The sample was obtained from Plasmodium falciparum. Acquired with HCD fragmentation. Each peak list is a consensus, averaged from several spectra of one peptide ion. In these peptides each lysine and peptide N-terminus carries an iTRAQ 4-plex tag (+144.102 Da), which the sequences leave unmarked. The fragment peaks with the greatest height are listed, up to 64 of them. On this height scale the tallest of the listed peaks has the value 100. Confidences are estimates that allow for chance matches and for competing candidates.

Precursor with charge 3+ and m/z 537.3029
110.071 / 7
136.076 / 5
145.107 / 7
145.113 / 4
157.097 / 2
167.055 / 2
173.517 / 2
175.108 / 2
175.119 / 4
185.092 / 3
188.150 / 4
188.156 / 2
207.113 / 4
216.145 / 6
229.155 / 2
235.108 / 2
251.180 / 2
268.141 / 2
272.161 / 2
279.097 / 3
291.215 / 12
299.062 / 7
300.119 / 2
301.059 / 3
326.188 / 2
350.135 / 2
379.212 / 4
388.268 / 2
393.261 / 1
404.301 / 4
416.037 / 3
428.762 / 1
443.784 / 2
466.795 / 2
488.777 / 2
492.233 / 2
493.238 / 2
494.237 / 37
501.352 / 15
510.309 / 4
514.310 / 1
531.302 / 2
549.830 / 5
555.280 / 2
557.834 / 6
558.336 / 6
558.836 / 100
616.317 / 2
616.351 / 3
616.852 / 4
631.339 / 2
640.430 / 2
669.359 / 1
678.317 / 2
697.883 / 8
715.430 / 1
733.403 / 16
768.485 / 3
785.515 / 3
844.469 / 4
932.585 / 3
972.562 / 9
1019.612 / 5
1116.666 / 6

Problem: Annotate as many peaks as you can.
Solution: 558.836 is y(9)++, 494.237 is b(3), 501.352 is y(3), 291.215 is y(1), 697.883 is y(11)++, 145.107 is whole tag, 216.145 is b(1), 1116.666 is y(9), 1019.612 is y(8), 136.076 is immonium Y, 549.830 is y(9)-H2O++, 207.113 is int SF-CO, 188.150 is a(1), 510.309 is y(8)++, 616.852 is y(10)++ isotope, 404.301 is y(2), 379.212 is b(2), 785.515 is y(6), 932.585 is y(7), 768.485 is y(6)-NH3, 616.351 is y(10)++, 279.097 is int YD, 185.092 is int PS, 678.317 is b(5), 251.180 is y(3)++, 616.317 is int PSFGAR, 157.097 is int PS-CO, 531.302 is precursor-H2O+++, 235.108 is int SF, 555.280 is b(9)++, 466.795 is y(7)++, 640.430 is y(4)-NH3, 300.119 is int DPS, 393.261 is y(6)++

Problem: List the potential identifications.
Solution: AYDPSFGARPLK
How sure: 99%

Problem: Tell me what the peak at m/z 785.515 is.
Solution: m/z 785.515 is identified as y(6), representing the last 6 residues (GARPLK), charge 1+.

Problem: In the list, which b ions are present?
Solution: b1, b2, b3, b5 and b9.